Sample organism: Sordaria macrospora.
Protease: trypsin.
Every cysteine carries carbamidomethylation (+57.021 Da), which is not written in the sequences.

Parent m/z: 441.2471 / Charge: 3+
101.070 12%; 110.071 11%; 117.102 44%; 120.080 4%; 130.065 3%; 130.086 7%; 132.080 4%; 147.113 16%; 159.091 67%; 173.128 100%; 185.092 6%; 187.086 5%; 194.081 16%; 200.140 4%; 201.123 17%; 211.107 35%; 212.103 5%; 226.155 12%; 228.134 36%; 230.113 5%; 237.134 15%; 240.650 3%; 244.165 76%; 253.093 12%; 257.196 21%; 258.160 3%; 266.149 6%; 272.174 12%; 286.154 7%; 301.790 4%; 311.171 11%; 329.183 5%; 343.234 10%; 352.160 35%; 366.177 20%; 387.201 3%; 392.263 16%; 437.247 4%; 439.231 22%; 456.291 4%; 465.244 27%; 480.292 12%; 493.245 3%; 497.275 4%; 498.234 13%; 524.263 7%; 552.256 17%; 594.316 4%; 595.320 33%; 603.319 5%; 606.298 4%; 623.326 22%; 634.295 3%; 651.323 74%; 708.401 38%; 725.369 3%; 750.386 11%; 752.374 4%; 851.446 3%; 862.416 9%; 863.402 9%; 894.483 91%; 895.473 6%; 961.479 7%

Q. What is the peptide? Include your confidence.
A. VQTVWIDHVPK
How sure: 99%

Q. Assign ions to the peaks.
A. y1 at 147.113, y2 at 244.165, y3 at 343.234, y4 at 480.292, y4 2+ at 240.650, y5 at 595.320, y6 at 708.401, y7 at 894.483, y8 2+ at 497.275, b2 at 228.134, b3 at 329.183, y1-NH3 at 130.086, y2-H2O at 226.155, y7-NH3 2+ at 439.231, y10-NH3 2+ at 603.319, b2-NH3 at 211.107, b3-H2O at 311.171, b8-H2O at 961.479, a2 at 200.140, internal-TV-CO at 173.128, internal-TV at 201.123, internal-QT-H2O at 212.103, internal-QT at 230.113, internal-HV at 237.134, internal-DH at 253.093, internal-VW-CO at 258.160, internal-VW at 286.154, internal-DHV at 352.160, internal-IDH at 366.177, internal-TVW at 387.201, internal-IDHV at 465.244, internal-WIDH at 552.256, Q immonium at 101.070, H immonium at 110.071, W immonium at 159.091

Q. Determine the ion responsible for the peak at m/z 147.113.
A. m/z 147.113 is due to y1, that is, the last residue (K), charge 1+.

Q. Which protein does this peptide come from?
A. Uncharacterized protein (SMACR_06085, A0A8S8ZPP3), residues 307 to 317.